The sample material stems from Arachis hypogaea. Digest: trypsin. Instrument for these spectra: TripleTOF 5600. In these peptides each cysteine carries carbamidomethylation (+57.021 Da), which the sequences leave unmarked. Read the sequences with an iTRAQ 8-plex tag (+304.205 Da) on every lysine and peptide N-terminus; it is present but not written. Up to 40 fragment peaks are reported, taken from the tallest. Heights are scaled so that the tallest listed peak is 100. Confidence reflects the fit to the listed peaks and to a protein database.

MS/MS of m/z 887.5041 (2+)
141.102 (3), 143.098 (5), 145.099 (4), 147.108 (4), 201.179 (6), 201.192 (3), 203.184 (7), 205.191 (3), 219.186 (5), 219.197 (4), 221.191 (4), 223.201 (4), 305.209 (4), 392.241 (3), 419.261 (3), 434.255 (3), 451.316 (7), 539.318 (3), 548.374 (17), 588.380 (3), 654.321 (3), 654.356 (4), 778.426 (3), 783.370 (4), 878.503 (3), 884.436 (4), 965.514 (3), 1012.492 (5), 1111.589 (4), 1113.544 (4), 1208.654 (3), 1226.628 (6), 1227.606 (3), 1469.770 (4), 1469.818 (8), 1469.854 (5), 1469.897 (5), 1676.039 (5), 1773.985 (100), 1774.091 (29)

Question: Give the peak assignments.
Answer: b1 at 392.241; y1 at 451.316; b2 at 539.318; y2 at 548.374; prec-H2O 2+ at 878.503; b5 at 884.436; b6 at 1012.492; b7 at 1113.544; b8 at 1226.628; prec at 1773.985

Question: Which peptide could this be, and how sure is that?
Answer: SFDETQTLPK
Assignment confidence: 99%
Competing matches: none close

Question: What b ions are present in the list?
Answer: b1, b2, b5, b6, b7 and b8.